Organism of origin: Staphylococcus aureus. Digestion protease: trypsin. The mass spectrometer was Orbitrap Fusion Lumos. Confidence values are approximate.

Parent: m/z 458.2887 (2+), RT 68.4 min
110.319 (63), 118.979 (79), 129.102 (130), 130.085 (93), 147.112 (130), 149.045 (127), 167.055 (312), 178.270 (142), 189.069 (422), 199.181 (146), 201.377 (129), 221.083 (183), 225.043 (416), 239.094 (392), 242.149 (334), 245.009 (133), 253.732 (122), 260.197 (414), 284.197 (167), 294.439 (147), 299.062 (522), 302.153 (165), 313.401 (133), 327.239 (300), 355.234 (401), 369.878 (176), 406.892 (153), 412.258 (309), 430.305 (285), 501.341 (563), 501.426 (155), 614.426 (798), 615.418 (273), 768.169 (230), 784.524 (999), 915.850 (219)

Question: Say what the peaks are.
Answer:
129.102 y1-H2O
130.085 y1-NH3
147.112 y1
189.069 b2
242.149 internal IAG
260.197 y2
284.197 internal GII
302.153 b3
355.234 internal GIIA
430.305 y4
501.341 y5
614.426 y6
784.524 y8

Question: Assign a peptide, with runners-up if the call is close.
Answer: MGIIAGIIK (very high)